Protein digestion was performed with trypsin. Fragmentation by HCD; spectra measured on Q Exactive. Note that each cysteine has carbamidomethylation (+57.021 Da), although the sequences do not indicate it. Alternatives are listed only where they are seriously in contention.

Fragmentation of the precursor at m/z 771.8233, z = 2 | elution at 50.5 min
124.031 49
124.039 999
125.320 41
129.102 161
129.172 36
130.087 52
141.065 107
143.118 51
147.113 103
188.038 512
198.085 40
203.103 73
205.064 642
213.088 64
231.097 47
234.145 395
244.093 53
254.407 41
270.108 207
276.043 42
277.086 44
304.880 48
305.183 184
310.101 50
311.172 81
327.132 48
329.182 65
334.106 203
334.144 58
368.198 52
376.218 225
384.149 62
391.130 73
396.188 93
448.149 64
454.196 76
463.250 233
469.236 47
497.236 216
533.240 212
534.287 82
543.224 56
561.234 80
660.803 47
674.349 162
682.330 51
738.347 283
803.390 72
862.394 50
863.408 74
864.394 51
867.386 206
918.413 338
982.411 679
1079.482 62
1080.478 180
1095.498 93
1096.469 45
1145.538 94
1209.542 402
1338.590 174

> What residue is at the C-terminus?
Lysine (K)

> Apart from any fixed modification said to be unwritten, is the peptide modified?
Yes. Mods: oxidation on M2.

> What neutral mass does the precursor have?
Computed: 1541.632 Da. Method: (m/z − 1.00728) × 2.

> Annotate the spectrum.
129.10 y1-H2O, 130.09 y1-NH3, 141.07 b2-CH4SO, 147.11 y1, 205.06 b2, 234.15 y2, 244.09 internal EGG, 270.11 b3-CH4SO, 277.09 internal M[+15.9949]E, 305.18 y3, 327.13 b4-CH4SO, 334.11 b3, 376.22 y4, 384.15 b5-CH4SO, 391.13 b4, 448.15 b5, 463.25 y5, 497.24 b6-CH4SO, 533.24 a6, 543.22 b6-H2O, 561.23 b6, 738.35 y8, 867.39 y9, 982.41 y10, 1095.50 y11, 1209.54 y13, 1338.59 y14

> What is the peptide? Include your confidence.
GM[+15.9949]EGGIDEGMSSAASK [very strong]

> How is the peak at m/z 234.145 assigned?
The ion observed at m/z 234.145 is y2. It represents the last 2 residues (SK), charge 1+.

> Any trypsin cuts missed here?
Count: 0.